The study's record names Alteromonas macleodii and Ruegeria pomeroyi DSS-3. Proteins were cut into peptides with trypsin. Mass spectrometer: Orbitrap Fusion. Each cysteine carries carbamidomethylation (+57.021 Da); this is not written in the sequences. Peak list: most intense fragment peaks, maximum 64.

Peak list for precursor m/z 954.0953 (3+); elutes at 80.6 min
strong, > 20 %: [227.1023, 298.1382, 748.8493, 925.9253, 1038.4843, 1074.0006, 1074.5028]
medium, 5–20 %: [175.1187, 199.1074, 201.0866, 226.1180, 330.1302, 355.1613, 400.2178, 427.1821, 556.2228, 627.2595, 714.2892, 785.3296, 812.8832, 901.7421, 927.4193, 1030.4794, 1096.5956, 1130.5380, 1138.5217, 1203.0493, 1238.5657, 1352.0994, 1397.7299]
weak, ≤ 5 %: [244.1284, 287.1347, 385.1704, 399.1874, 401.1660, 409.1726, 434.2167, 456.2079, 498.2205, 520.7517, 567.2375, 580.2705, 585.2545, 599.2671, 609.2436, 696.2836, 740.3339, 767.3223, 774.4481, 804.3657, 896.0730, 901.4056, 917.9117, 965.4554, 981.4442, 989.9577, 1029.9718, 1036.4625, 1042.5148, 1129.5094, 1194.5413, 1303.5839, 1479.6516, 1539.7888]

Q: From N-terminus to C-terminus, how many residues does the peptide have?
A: Peptide length = 25 residues.

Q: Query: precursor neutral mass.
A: 2859.264 Da, the result of (m/z minus 1.00728) times 3.

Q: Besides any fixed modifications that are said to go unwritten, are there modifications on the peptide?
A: No, nothing to report.

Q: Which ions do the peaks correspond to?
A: {"175.12": "y1", "434.22": "y3", "520.75": "y8^2", "748.85": "y12^2", "812.88": "y13^2", "925.93": "y15^2", "989.96": "y16^2", "1038.48": "y17^2", "1074.00": "y18^2", "1138.52": "y19^2", "1203.05": "y20^2", "1238.57": "y21^2", "901.41": "y23^3", "385.17": "b4", "456.21": "b5", "585.25": "b6", "714.29": "b7", "785.33": "b8", "1479.65": "y12-17", "740.33": "y12-17^2", "804.37": "y13-17^2", "981.44": "y16-17^2", "1029.97": "y17-17^2", "1129.51": "y19-18^2", "1194.54": "y20-17^2", "567.24": "b6-18", "696.28": "b7-18", "767.32": "b8-18", "199.11": "internal PE-28", "201.09": "internal EA", "226.12": "internal PQ", "227.10": "internal PE", "298.14": "internal PEA", "330.13": "internal EAE", "355.16": "internal QPE", "401.17": "internal AEEA", "427.18": "internal PEAE", "556.22": "internal PEAEE", "580.27": "internal PQPEQ", "609.24": "internal RYEC", "627.26": "internal PEAEEA", "901.74": "y23^3+i", "1030.48": "y17-17^2+i", "1074.50": "y18^2+i"}

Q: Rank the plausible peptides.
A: ASPEAEEAPQPEQPPFDASRYECVR
Match probability: 0.99